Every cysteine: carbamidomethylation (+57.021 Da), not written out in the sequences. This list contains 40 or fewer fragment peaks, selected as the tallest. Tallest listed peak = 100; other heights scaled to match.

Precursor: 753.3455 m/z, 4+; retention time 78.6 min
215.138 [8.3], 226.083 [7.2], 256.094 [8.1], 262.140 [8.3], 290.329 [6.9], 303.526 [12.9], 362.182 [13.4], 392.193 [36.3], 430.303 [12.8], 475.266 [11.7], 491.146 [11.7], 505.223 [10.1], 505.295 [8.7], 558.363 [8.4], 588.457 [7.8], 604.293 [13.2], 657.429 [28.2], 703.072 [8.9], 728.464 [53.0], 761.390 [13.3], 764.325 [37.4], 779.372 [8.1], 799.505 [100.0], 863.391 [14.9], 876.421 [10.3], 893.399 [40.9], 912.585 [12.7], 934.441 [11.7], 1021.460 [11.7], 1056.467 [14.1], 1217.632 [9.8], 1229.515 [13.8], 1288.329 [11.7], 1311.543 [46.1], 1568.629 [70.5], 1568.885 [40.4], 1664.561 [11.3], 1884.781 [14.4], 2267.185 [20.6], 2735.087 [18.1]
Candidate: QNWEDLIHHNMESLLESAVCVNEDK, probability 0.90
Modified residues: only the fixed ones
Molecular formula: C127H196N36O45S2
Theoretical neutral mass: 3009.3597 Da
Precursor mass error: -2.2 ppm
Source protein: Prolyl endopeptidase (W8GKU3)
Protein's organism: Schistosoma mansoni
Order taken from the database: Q1-I7, H8-E16, N22-E23, D24-K25
Peaks accounted for:
764.325  y6
863.391  y7
1056.467  y18 2+
604.293  y5
934.441  y8
1021.460  y9
505.223  y4
262.140  y2
226.083  b2-NH3

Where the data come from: Biological source: Schistosoma mansoni. Recorded for this sample: material: esophageal fragment; time: adult, 45 days after mouse infection. Proteins were digested with trypsin.